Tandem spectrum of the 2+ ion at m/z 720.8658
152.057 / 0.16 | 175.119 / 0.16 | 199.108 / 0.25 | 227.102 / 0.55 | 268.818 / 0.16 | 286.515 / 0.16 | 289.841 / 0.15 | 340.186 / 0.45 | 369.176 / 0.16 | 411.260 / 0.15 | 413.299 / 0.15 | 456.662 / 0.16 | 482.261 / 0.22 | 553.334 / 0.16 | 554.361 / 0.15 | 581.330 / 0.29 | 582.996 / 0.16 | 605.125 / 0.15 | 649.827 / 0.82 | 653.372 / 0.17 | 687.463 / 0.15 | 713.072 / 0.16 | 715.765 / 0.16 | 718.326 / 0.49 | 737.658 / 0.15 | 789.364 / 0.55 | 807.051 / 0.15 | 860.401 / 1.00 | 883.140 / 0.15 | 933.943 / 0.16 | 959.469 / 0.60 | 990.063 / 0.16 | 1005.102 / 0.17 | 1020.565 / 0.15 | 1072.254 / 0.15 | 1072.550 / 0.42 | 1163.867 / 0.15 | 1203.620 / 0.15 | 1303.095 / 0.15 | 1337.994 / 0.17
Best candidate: AAPELVAAWNNER
Conf.: 0.99
Next best: -
Modifications: none; Chemical formula: C63H97N19O20; Theoretical neutral mass: 1439.7157 Da; Precursor mass error: +0.9 ppm; Intensity explained: 60%; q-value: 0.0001; Source protein: Glutamyl-tRNA reductase binding protein (GluTRBP, E9N731); Precursor neutral mass: 1439.717 Da
Ions assigned: 175.12: y1; 199.11: internal-PE-28; 227.10: internal-PE; 340.19: internal-PEL; 369.18: b4; 482.26: b5; 553.33: a6; 581.33: b6; 649.83: y11^2; 718.33: y5; 789.36: y6; 860.40: y7; 959.47: y8; 1072.55: y9

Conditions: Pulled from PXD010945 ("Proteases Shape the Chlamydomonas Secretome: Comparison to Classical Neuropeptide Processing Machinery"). This sample is of Chlamydomonas reinhardtii origin. The protein sample was treated with trypsin for digestion. Recorded on Orbitrap Fusion.